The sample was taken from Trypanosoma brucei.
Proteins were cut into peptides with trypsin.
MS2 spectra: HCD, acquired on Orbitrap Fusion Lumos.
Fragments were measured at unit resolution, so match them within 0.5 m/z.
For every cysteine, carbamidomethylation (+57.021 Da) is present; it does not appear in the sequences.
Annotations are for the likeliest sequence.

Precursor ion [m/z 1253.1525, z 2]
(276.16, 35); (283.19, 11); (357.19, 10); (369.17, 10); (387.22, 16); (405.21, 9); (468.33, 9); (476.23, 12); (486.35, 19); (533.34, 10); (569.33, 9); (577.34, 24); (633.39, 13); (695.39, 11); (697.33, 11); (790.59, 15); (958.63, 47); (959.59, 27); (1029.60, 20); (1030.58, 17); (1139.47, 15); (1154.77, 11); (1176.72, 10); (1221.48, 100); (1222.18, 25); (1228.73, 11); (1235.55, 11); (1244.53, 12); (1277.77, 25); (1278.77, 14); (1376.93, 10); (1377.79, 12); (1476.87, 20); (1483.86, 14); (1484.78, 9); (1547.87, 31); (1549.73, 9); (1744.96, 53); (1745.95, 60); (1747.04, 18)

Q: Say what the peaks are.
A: y4 476.23 | y5 577.34 | y7 790.59 | y9 958.63 | y10 1029.60 | y11 1176.72 | y12 1277.77 | y13 1376.93 | y17 1744.96 | y22++ 1139.47 | b4 387.22 | b5 486.35 | b6 633.39 | b10 1030.58 | b12 1228.73 | b14 1476.87 | b15 1547.87 | b4-H2O 369.17 | b5-H2O 468.33 | parent-H2O++ 1244.53 | y9 iso1 959.59 | y12 iso1 1278.77 | y17 iso1 1745.95

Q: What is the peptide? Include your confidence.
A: VETGVM(ox)KPGDVVTFAPANVTTEVK
Estimated probability: 99%

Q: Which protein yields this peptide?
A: Elongation factor 1-alpha 1 (TEF1, P86934), residues 255 to 278; number of other genes with the same peptide: 1.

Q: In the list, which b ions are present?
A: b4, b5, b6, b10, b12, b14 and b15.

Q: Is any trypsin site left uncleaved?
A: Zero.